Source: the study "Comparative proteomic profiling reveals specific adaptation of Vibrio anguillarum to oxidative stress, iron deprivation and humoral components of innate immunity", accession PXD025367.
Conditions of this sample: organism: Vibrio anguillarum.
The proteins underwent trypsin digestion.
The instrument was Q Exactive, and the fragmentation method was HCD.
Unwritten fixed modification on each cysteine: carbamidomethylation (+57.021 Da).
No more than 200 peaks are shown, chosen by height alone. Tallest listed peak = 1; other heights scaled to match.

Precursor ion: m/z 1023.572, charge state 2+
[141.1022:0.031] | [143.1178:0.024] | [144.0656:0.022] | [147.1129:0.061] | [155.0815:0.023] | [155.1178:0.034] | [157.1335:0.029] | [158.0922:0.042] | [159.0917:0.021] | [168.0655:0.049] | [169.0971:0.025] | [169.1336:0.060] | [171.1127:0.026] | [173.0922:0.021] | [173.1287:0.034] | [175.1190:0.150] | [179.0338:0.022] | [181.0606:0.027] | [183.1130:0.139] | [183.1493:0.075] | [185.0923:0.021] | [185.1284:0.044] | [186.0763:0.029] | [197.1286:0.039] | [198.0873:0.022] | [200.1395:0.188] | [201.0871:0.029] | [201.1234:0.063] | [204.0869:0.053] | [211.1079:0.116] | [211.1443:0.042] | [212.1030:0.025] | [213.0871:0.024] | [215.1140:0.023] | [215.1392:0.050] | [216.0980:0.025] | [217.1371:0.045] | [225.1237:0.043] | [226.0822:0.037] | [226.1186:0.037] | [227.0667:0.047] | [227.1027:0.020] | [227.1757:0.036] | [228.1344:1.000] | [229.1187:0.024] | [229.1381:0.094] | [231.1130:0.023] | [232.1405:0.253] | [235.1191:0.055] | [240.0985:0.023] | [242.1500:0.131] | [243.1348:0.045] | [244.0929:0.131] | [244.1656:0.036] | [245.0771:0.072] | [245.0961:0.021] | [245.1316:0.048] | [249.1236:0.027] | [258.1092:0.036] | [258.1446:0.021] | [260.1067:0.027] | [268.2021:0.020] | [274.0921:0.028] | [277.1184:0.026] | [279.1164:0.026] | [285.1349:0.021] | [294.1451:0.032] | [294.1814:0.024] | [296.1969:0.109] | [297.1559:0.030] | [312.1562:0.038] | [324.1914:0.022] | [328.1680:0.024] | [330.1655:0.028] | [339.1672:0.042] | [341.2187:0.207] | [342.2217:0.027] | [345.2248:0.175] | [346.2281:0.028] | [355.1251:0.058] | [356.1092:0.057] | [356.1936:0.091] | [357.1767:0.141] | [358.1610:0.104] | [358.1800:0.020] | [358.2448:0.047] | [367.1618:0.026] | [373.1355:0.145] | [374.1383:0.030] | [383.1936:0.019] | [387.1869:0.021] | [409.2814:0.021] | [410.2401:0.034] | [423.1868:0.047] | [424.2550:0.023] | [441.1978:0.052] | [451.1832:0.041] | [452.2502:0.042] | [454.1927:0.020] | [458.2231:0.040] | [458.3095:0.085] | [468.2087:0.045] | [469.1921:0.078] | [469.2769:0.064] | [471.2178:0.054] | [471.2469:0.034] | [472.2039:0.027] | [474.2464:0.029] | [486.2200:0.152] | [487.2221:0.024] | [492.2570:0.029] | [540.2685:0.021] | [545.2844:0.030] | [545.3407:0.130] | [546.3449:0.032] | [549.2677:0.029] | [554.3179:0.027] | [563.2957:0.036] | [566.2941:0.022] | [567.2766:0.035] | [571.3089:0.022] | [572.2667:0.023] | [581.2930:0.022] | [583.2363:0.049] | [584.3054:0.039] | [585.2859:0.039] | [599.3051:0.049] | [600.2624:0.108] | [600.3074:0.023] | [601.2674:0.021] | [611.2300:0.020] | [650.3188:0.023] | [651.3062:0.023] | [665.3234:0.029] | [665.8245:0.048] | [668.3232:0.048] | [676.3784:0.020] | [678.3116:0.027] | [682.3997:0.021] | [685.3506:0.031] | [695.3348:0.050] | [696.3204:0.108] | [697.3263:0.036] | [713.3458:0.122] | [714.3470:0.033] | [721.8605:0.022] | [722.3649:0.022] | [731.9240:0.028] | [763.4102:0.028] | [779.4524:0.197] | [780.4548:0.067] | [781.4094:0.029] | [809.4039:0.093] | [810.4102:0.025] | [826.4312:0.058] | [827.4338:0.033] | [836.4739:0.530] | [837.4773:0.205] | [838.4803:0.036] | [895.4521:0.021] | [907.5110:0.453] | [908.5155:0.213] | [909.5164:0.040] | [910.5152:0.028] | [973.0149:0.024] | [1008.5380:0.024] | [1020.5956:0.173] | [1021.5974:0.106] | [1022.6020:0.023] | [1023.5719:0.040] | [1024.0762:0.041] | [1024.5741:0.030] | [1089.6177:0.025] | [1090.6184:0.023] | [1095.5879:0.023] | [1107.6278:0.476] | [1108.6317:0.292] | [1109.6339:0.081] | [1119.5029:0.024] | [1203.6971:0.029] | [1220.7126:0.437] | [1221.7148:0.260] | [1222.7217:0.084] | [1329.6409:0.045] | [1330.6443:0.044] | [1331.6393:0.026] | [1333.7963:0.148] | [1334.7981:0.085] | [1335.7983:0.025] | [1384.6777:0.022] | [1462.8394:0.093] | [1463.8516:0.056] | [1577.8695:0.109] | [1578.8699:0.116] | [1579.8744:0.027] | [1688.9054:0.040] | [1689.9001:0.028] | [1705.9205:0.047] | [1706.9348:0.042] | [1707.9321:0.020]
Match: INIQDEILSLAGPHSIIGR
How sure: confident
Modified residues: none; Cleavages seen: 17 of 18; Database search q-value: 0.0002; Precursor neutral mass: 2045.129 Da; Stretches of unproven order: I1-N2
Annotation: 228.1344 (b2) | 836.4739 (y8) | 1107.6278 (y11) | 907.5110 (y9) | 1220.7126 (y12) | 1108.6317 (y11 13C) | 1221.7148 (y12 13C) | 232.1405 (y2) | 908.5155 (y9 13C) | 341.2187 (b3) | 837.4773 (y8 13C) | 779.4524 (y7) | 200.1395 (a2) | 345.2248 (y3) | 1020.5956 (y10) | 486.2200 (internal-IQDE) | 175.1190 (y1) | 1333.7963 (y13) | 373.1355 (internal-QDE) | 357.1767 (internal-IQD) | 183.1130 (internal-LS-H2O) | 244.0929 (internal-QD) | 242.1500 (internal-IQ) | 545.3407 (y5) | 713.3458 (b6) | 211.1079 (b2-NH3) | 1578.8699 (y15 13C) | 1577.8695 (y15) | 696.3204 (b6-NH3) | 1021.5974 (y10 13C) | 358.1610 (internal-DEI) | 229.1381 (b2 13C) | 1462.8394 (y14) | 809.4039 (b7-NH3) | 356.1936 (internal-NIQ) | 1334.7981 (y13 13C) | 458.3095 (y4) | 1222.7217 (y12 13C2) | 1109.6339 (y11 13C2) | 245.0771 (internal-DE) | 780.4548 (y7 13C) | 469.2769 (b4) | 201.1234 (internal-LS) | 355.1251 (internal-QDE-H2O) | 826.4312 (b7) | 1463.8516 (y14 13C) | 235.1191 (internal-PH) | 471.2178 (internal-NIQD) | 695.3348 (b6-H2O) | 215.1392 (internal-EI-CO) | 1705.9205 (y16) | 227.0667 (internal-DE-H2O) | 243.1348 (internal-EI) | 185.1284 (internal-LA) | 225.1237 (internal-EI-H2O) | 452.2502 (b4-NH3) | 1706.9348 (y16 13C) | 158.0922 (y1-NH3) | 1024.0762 (prec++ 13C) | 1023.5719 (prec++) | 909.5164 (y9 13C2) | 1688.9054 (y16-NH3) | 584.3054 (b5) | 226.1186 (internal-AGP) | 838.4803 (y8 13C2) | 697.3263 (b6-NH3 13C) | 227.1757 (internal-IL) | 567.2766 (b5-NH3) | 471.2469 (internal-DEIL) | 173.1287 (internal-LS-CO) | 714.3470 (b6 13C) | 827.4338 (b7 13C) | 546.3449 (y5 13C) | 685.3506 (a6) | 1024.5741 (prec++ 13C2) | 374.1383 (internal-QDE 13C) | 157.1335 (internal-LA-CO) | 910.5152 (y9 13C3) | 731.9240 (y14++) | 1689.9001 (y16-NH3 13C) | 346.2281 (y3 13C) | 1579.8744 (y15 13C2) | 342.2217 (b3 13C) | 554.3179 (y11++) | 171.1127 (internal-IG) | 216.0980 (internal-QD-CO) | 1335.7983 (y13 13C2) | 810.4102 (b7-NH3 13C) | 1089.6177 (y11-H2O) | 143.1178 (internal-IG-CO) | 487.2221 (internal-IQDE 13C) | 1008.5380 (b9-H2O) | 155.0815 (internal-GP) | 215.1140 (y2-NH3) | 1090.6184 (y11-H2O 13C) | 1022.6020 (y10 13C2) | 566.2941 (b5-H2O) | 324.1914 (b3-NH3) | 245.0961 (internal-QD 13C) | 682.3997 (y6) | 1707.9321 (y16 13C2) | 358.1800 (internal-IQD 13C)